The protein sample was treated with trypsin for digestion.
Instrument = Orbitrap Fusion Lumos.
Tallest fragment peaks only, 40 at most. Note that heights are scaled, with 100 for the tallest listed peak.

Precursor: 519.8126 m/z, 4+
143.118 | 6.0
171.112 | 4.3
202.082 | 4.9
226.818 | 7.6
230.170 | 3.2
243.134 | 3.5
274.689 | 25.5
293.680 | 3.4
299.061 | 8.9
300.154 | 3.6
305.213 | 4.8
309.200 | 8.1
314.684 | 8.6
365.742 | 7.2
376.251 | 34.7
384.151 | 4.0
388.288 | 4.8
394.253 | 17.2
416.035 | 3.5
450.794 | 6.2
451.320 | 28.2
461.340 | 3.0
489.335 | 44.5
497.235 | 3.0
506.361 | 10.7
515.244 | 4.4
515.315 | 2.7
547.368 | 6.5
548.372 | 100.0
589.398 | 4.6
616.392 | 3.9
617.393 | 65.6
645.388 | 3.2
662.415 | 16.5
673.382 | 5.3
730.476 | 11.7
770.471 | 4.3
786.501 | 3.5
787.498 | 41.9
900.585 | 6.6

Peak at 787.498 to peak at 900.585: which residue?
With a residue mass of 113.084, leucine or isoleucine (L/I) matches the gap of 113.087.

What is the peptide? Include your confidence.
[TMTpro]-ALQLGIEASNINPK[TMTpro] (secure, 99%)

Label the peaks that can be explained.
int LG-CO	143.118
int LG	171.112
int SN	202.082
int IE	243.134
y2++	274.689
int GIE	300.154
intact tag	305.213
b1+	376.251
y1+	451.320
a2+	461.340
b2+	489.335
y2+	548.372
a3+	589.398
b3+	617.393
y3-NH3+	645.388
y3+	662.415
b4+	730.476
b5-NH3+	770.471
b5+	787.498
b6+	900.585

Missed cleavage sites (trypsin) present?
None present.

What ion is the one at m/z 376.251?
m/z 376.251 = b1+; the first residue (A), charge 1+.